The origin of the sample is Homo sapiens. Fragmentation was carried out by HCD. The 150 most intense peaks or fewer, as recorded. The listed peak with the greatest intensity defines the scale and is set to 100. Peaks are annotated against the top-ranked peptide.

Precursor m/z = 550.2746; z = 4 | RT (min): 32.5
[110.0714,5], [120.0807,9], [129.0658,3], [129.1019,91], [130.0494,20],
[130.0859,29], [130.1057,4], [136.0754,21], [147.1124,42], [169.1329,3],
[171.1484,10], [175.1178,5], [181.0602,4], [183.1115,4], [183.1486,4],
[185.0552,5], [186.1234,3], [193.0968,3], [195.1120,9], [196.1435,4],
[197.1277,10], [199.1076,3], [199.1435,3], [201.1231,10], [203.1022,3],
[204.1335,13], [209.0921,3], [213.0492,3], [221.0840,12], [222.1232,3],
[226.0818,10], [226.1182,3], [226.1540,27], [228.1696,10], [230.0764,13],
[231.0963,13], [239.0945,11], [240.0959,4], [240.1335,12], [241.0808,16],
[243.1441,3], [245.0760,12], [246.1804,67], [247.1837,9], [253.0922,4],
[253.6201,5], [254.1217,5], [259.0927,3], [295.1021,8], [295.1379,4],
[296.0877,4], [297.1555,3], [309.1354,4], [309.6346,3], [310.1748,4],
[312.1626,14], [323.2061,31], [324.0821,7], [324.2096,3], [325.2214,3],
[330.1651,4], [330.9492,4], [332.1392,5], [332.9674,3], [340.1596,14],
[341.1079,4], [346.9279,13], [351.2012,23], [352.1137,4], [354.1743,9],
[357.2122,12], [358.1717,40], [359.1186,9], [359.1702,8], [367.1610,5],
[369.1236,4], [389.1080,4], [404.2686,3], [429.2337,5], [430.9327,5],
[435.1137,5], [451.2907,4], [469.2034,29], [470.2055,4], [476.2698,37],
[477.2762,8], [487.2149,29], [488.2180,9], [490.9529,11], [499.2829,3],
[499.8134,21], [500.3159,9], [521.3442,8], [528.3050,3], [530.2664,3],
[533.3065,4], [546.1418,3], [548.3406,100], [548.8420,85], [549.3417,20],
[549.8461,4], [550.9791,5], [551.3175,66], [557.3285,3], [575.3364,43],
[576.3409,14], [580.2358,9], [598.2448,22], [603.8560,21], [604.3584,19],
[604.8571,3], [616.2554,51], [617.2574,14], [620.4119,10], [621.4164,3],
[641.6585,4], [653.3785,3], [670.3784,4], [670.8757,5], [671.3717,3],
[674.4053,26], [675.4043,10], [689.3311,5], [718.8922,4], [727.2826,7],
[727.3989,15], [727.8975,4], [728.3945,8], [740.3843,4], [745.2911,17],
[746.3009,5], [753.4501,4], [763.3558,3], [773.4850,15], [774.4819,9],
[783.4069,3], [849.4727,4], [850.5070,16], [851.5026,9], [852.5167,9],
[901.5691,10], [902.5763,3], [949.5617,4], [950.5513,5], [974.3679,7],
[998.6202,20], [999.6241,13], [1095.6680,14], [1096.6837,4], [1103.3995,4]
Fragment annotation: y(10)++ = 548.34, y(1)-H2O+ = 129.10, y(10)++ M+1 = 548.84, y(2)+ = 246.18, b(6)+ = 616.26, y(5)+ = 575.34, y(1)+ = 147.11, b(4)+ = 358.17, y(4)+ = 476.27, internal PPK = 323.21, b(5)+ = 487.21, b(5)-H2O+ = 469.20, y(1)-NH3+ = 130.09, internal PK = 226.15, y(6)+ = 674.41, b(6)-H2O+ = 598.24, y(9)++ = 499.81, y(11)-H2O++ = 603.86, y(10)++ M+2 = 549.34, y(9)+ = 998.62, y(11)-H2O++ M+1 = 604.36, b(7)+ = 745.29, internal EE-H2O = 241.08, y(13)++ = 727.40, b(6)+ M+1 = 617.26, y(5)+ M+1 = 576.34, b(4)-H2O+ = 340.16, y(10)+ = 1095.67, internal ND = 230.08, internal TE = 231.10, y(9)+ M+1 = 999.62, internal DE = 245.08, y(3)-H2O+ = 357.21, internal VV-CO = 171.15, y(6)+ M+1 = 675.40, internal VT = 201.12, y(2)-H2O+ = 228.17, internal PPKVVV = 620.41, y(8)+ = 901.57, y(9)++ M+1 = 500.32, internal PP = 195.11, b(5)+ M+1 = 488.22, internal END = 359.12, y(2)+ M+1 = 247.18, internal PPKVV = 521.34, y(4)+ M+1 = 477.28, b(7)-H2O+ = 727.28, b(9)+ = 974.37, y(12)++ M+1 = 670.88, b(7)+ M+1 = 746.30, internal VVTE = 429.23, y(10)++ M+3 = 549.85, internal VTE = 330.17, b(5)-H2O+ M+1 = 470.21, internal END-H2O = 341.11, y(13)-NH3++ = 718.89, y(13)++ M+1 = 727.90, b(10)+ = 1103.40, y(1)-H2O+ M+1 = 130.11, internal VT-H2O = 183.11, y(8)++ = 451.29, y(12)++ = 670.38, b(2)+ = 186.12, y(14)-NH3++ = 783.41, internal EE = 259.09, internal PKV = 325.22, b(3)+ = 243.14, y(11)-H2O++ M+2 = 604.86, internal PPKVVV M+1 = 621.42, b(3)-NH3+ = 226.12, y(8)+ M+1 = 902.58, y(5)-H2O+ = 557.33, internal VV = 199.14, internal PPK M+1 = 324.21, internal TE-CO = 203.10, y(12)++ M+2 = 671.37
Hits:
1) KGGDEEENDEPPKVVVTEVK 99%
Modified residues: none
Molecular formula: C93H152N24O37
Monoisotopic mass: 2197.0750 Da
Precursor mass error: -2.6 ppm
Bond coverage: 16 of 19
Protein: Nuclear pore complex protein Nup50 (NUP50, Q9UKX7)
Residues: 334-353
Taxon: Homo sapiens
Observed mass: 2197.069 Da